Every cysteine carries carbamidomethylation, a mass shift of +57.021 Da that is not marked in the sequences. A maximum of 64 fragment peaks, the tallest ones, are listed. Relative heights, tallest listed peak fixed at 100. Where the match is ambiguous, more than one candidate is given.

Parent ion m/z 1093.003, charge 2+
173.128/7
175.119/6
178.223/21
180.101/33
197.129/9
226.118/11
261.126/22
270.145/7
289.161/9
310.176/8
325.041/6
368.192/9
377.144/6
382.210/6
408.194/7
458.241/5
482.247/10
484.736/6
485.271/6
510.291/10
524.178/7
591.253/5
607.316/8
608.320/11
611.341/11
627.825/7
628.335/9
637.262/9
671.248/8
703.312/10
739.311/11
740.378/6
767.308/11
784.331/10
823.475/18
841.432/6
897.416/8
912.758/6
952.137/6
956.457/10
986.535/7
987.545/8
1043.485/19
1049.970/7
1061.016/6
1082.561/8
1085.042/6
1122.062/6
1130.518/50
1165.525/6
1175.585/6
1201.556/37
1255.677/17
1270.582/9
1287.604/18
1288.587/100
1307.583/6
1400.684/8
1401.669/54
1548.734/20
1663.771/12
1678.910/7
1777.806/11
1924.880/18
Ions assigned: y2 +YK at 310.176, y4 +SL at 510.291, y5 +T at 611.341, y6 +Q[+0.9840] at 740.378, y7 +T at 841.432, y8 +D at 956.457, y9 +S at 1043.485, y10 +S at 1130.518, y11 +A at 1201.556, y12 +S at 1288.587, y13 +L at 1401.669, y14 +F at 1548.734, y15 +D at 1663.771, y16 +N at 1777.806, y17 +F at 1924.880, b2 +LM[+15.9949] at 261.126, b3 +F at 408.194, b5 +ND at 637.262, b6 +F at 784.331, b7 +L at 897.416, y12-H2O at 1270.582, b2-CH4SO at 197.129, b4-CH4SO at 458.241, b6-NH3 at 767.308, internal-FND at 377.144, internal-M[+15.9949]FND at 524.178
Shortlist:
#1 LM[+15.9949]FNDFLSASSDTQ[+0.9840]TSLYK: near certain, 99%
Taxon: Homo sapiens; Order not shown by the fragments: L1-M2, S16-L17, Y18-K19

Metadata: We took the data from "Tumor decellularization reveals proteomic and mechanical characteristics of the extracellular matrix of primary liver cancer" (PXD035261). Derived from Homo sapiens. The sample was digested using trypsin. MS instrument: Orbitrap Fusion Lumos | fragmentation: HCD.